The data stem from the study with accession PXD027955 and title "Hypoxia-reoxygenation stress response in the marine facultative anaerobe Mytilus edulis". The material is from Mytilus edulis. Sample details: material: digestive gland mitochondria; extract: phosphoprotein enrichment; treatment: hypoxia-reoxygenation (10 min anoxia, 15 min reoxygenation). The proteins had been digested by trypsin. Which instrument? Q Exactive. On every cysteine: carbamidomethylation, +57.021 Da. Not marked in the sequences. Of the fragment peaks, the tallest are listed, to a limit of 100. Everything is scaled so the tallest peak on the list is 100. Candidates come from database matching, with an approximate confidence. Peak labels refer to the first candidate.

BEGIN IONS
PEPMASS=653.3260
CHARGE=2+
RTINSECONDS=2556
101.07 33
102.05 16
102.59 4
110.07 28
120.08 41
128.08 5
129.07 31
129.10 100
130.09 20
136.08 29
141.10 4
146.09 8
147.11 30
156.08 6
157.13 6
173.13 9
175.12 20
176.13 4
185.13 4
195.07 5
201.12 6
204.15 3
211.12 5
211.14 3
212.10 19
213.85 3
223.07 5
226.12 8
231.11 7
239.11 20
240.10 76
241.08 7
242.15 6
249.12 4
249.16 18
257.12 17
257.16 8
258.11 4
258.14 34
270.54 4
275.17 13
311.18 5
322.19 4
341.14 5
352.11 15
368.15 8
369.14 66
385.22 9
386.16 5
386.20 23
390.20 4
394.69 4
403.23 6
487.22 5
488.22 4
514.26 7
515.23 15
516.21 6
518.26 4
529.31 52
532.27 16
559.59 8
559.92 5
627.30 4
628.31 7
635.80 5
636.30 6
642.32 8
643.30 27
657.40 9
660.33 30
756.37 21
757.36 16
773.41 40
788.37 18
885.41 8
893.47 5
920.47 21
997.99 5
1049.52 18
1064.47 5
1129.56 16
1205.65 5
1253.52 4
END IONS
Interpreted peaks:
101.07  a1+
102.05  imm E
120.08  imm F
129.10  y1-H2O+
130.09  y1-NH3+
147.11  y1+
239.11  b2-H2O+
240.10  b2-NH3+
242.15  internal-LQ
257.12  b2+
257.16  y2-H2O+
258.11  internal-QE
258.14  y2-NH3+
275.17  y2+
368.15  b3-H2O+
369.14  b3-NH3+
385.22  y3-H2O+
386.16  b3+
386.20  y3-NH3+
390.20  internal-EFL
403.23  y3+
514.26  y4-H2O+
515.23  b4-H2O+
516.21  b4-NH3+
518.26  internal-QEFL
532.27  y4+
628.31  b5-H2O+
642.32  y5-H2O+
643.30  y5-NH3+
660.33  y5+
756.37  b6-H2O+
757.36  b6-NH3+
773.41  y6+
885.41  b7-H2O+
920.47  y7+
1049.52  y8+
Top candidate: QQEFLQEQQK [very strong]
Chemical formula: C56H88N16O20
Mass error: +1.0 ppm
Intensity explained: 64%
Backbone bonds with an ion: 8 of 9
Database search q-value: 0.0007
Order taken from the database: none